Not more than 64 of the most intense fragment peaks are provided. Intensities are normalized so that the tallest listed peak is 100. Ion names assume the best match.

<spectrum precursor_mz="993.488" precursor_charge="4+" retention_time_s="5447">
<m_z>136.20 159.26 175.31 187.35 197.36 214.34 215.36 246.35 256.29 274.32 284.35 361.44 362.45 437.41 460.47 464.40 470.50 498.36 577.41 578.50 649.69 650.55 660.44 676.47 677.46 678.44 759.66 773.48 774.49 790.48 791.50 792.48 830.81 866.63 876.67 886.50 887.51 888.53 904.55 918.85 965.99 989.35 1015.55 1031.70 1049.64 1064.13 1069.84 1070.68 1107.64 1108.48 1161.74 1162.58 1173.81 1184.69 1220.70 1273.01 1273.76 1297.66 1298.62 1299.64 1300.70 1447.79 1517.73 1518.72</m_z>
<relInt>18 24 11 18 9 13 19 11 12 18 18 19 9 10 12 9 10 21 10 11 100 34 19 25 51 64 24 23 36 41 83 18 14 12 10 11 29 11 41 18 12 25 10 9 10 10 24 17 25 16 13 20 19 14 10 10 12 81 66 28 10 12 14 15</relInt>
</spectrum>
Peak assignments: y1 +R 175.31, y2 +V 274.32, y3 +S 361.44, y4 +H 498.36, y6 +NF 759.66, y7 +Q 887.51, y8 +Q 1015.55, y13 1518.72, y16²⁺ +AAA 866.63, y30²⁺ 1447.79, b2 +LT 215.36, y2-H2O 256.29, y10-NH3 1184.69, b2-H2O 197.36, b3-H2O 284.35, b4-H2O 470.50, b11-H2O 1173.81, a2 187.35, b21²⁺ or a9 1049.64, imm. Y 136.20, imm. W 159.26, y7 iso1 888.53
Match: LTSWYLNQAGGDLGHLASAAAAAAAAGYPGQ(deam)QQNFHSVR
Estimated confidence: 0.60
Next best: LTSWYLNQAGGDLGHLASAAAAAAAAGYPGQQ(deam)QNFHSVR (confidence 0.10); LTSWYLNQAGGDLGHLASAAAAAAAAGYPGQQQNFHSVR via the M+1 peak (confidence 0.05); LTSWYLNQAGGDLGHLASAAAAAAAAGYPGQQQ(deam)NFHSVR (confidence 0.05)
Taxon: Homo sapiens
Neutral mass: 3969.923 Da

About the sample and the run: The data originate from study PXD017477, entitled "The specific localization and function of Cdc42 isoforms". Sampled organism(s): Homo sapiens. Conditions of this sample: strain: HEK; material: cell lysate; extract: GFP-Trap immunoprecipitation, on-bead trypsin/LysC digest; time: 2 days after transfection. Digested with trypsin. MS2 spectra: HCD, acquired on Orbitrap Fusion. Low-resolution MS/MS; allow 0.5 m/z on fragment masses.